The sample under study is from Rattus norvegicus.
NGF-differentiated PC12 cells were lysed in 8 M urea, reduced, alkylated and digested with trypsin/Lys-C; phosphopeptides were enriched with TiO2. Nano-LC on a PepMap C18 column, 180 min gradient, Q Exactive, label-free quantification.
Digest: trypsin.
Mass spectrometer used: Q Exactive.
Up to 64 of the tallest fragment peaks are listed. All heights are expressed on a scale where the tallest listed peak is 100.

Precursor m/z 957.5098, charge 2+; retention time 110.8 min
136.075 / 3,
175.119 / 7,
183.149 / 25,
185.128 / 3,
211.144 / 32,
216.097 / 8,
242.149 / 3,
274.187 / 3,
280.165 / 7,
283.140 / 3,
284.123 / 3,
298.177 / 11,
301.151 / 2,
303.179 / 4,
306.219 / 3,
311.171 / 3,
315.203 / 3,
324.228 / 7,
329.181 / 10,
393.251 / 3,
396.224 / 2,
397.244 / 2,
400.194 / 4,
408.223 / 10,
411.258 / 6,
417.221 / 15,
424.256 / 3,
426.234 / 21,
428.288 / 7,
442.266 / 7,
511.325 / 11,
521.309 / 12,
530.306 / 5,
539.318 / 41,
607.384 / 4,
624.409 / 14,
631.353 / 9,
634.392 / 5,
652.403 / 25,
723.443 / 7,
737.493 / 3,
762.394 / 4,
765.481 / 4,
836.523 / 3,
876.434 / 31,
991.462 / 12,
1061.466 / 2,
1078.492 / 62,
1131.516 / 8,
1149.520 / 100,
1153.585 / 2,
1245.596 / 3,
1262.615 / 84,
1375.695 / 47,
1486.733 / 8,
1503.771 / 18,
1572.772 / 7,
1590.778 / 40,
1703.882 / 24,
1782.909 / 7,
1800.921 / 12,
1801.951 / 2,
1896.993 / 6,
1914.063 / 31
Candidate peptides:
* IPLSQLLASDNMTINQR [0.99]
Explained intensity: 89%
Measured neutral mass: 1913.005 Da
Residues the ladder does not order: none
Peaks accounted for: 175.119: y1 | 183.149: a2 | 185.128: internal LA | 211.144: b2 | 216.097: internal SQ | 242.149: internal QL | 280.165: internal PLS-18 | 298.177: internal PLS | 303.179: y2 | 306.219: b3-18 | 311.171: internal LSQ-18 | 324.228: b3 | 329.181: internal LSQ | 393.251: b4-18 | 400.194: y3-17 | 411.258: b4 | 417.221: y3 | 426.234: internal PLSQ | 442.266: internal LSQL | 511.325: a5 | 521.309: b5-18 | 530.306: y4 | 539.318: b5 | 624.409: a6 | 631.353: y5 | 634.392: b6-18 | 652.403: b6 | 737.493: a7 | 762.394: y6 | 765.481: b7 | 836.523: b8 | 876.434: y7 | 991.462: y8 | 1061.466: y9-17 | 1078.492: y9 | 1131.516: y10-18 | 1149.520: y10 | 1245.596: y11-17 | 1262.615: y11 | 1375.695: y12 | 1486.733: y13-17 | 1503.771: y13 | 1572.772: y14-18 | 1590.778: y14 | 1703.882: y15 | 1782.909: y16-18 | 1800.921: y16